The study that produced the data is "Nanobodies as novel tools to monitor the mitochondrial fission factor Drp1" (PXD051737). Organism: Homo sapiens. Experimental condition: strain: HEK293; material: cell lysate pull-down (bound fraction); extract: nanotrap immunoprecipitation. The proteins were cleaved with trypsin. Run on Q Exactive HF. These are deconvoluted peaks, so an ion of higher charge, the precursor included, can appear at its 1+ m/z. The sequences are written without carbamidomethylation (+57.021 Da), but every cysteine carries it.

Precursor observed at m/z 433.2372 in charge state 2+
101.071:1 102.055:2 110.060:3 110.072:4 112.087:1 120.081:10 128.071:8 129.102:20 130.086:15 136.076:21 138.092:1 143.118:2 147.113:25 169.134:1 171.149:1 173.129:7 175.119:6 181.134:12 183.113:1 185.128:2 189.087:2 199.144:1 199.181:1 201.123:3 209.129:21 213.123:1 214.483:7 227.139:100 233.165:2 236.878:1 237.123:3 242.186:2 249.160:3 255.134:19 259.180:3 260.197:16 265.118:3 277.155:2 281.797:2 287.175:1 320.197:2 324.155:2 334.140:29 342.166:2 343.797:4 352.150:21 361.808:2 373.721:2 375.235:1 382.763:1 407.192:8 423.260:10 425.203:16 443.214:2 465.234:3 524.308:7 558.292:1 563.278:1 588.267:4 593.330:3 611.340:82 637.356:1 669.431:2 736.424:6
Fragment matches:
ion	m/z
a2	227.14
y5	611.34
int. STY-H2O	334.14
y1	147.11
int. STY	352.15
immonium Y	136.08
y1-H2O	129.10
b2	255.13
b4-H2O	425.20
y2	260.20
y1-NH3	130.09
y3	423.26
a1	128.07
y4	524.31
b5-H2O	588.27
int. YI-CO	249.16
int. STYI	465.23
int. TY	265.12
b2-H2O	237.12
y5-H2O	593.33
b3	342.17
int. ST	189.09
y2-H2O	242.19
immonium E	102.06
b3-H2O	324.16
b4	443.21
int. YI	277.16
Best hit: (+26.02)-EVSTYIK
Match confidence: tentative, 55%